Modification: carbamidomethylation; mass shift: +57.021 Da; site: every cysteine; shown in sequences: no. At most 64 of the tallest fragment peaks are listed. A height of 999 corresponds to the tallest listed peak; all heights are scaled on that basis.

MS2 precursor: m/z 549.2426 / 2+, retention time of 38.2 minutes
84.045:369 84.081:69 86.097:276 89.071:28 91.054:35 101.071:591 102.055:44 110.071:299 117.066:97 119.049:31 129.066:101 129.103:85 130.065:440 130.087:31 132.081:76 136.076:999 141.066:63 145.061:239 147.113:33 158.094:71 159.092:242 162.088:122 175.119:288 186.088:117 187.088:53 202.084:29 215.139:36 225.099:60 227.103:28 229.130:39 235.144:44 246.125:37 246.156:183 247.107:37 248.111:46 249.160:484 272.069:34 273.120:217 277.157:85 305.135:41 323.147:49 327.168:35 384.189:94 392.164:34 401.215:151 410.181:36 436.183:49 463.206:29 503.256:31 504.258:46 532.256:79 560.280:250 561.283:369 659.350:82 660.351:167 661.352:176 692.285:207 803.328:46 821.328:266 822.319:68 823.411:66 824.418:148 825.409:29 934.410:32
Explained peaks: y1 +R at 175.119; y3 +PE at 401.215; y4 +M at 532.256; y5 +C at 692.285; y6 +E at 821.328; y7 +L at 934.410; b2 +YL at 277.157; y1-NH3 at 158.094; y3-NH3 at 384.189; y6-H2O at 803.328; a2 at 249.160; immonium E-H2O at 84.045; immonium L/I at 86.097; immonium E at 102.055; immonium Y at 136.076
Proposed peptide: YLECMPER
Confidence: 99%
Chemical formula: C46H72N12O15S2 | Theoretical neutral mass: 1096.4682 Da | Precursor mass error: +2.3 ppm | Backbone bonds with an ion: 6 of 7 | Residues the ladder does not order: P6-E7

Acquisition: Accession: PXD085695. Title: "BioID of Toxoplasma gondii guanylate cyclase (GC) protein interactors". Organism of origin: Toxoplasma gondii RH. Sample conditions: strain: RH; material: tachyzoites (purified from human foreskin fibroblasts); treatment: biotin 160 µM; time: 18 h; medium: D10 medium on human foreskin fibroblasts; extract: streptavidin pull-down of biotinylated proteins, on-bead trypsin digest. Enzyme used for proteolysis: trypsin. The peptides were measured on Q Exactive.